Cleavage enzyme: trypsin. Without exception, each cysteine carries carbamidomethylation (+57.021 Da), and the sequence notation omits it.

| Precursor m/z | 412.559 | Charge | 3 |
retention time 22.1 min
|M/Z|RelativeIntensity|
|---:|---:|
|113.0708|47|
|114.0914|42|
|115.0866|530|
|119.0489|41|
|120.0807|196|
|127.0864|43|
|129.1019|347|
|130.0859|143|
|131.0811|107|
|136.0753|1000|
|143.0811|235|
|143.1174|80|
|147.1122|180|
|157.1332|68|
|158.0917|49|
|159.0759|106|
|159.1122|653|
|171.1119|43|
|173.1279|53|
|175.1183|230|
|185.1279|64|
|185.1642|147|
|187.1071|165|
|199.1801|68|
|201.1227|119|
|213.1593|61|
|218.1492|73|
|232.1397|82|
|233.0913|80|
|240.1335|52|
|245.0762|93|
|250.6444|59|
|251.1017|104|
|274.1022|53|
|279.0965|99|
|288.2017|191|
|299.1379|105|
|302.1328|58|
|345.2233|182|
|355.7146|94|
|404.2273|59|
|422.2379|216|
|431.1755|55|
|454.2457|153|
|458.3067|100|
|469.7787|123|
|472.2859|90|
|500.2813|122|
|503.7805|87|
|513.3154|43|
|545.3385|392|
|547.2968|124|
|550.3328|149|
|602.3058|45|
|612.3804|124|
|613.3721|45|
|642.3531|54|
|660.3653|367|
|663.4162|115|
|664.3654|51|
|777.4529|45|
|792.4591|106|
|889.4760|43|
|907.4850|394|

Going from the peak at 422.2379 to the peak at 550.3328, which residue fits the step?
For a gap of 128.0949, the match is lysine (K), with residue mass 128.0950.

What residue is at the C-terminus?
That is lysine (K).

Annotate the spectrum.
115.0866: a2; 120.0807: immonium F; 129.1019: y1-H2O; 130.0859: y1-NH3; 143.0811: b2; 147.1122: y1; 201.1227: y2-NH3; 218.1492: y2; 302.1328: int. SVD; 404.2273: y4-H2O; 422.2379: y4; 431.1755: int. SVDE; 454.2457: y8^2; 503.7805: y9^2; 547.2968: y10^2; 550.3328: y5; 663.4162: y6; 792.4591: y7; 889.4760: y8-H2O; 907.4850: y8

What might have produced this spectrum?
AASVDEIKGFAK
Match confidence: 99%